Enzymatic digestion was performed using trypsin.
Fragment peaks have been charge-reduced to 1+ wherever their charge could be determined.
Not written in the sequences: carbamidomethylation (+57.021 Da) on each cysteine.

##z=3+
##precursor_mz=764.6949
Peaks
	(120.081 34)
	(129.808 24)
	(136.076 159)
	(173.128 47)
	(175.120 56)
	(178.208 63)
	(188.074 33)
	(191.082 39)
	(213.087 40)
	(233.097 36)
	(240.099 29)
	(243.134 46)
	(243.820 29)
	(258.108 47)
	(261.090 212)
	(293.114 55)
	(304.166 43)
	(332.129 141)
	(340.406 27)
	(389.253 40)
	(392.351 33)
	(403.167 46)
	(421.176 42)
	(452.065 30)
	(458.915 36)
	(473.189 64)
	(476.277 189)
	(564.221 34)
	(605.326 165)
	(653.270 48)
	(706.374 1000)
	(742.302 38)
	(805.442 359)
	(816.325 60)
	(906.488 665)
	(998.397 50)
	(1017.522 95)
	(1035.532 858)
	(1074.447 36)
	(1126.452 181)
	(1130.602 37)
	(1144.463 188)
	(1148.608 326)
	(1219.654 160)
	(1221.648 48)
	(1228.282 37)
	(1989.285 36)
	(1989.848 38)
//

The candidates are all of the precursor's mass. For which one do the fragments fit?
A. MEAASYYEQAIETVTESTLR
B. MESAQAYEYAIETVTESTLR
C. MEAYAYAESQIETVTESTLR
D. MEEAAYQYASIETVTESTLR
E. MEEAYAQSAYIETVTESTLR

Selected: A, MEAASYYEQAIETVTESTLR. Matching the b and y ions to the spectrum gives 16 for A, 12 for B, 12 for C, 11 for D and 11 for E.

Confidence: very high
Fragment ions:
175.120,y1 +R
389.253,y3 +TL
476.277,y4 +S
605.326,y5 +E
706.374,y6 +T
805.442,y7 +V
906.488,y8 +T
1035.532,y9 +E
1148.608,y10 +I
1219.654,y11 +A
261.090,b2 +ME
332.129,b3 +A
403.167,b4 +A
653.270,b6 +SY
816.325,b7 +Y
1144.463,b10 +EQA
1017.522,y9-H2O
1130.602,y10-H2O
1126.452,b10-H2O
233.097,a2
240.099,EQ-H2O internal
243.134,IE internal
258.108,EQ internal
293.114,YE internal
136.076,Imm-Y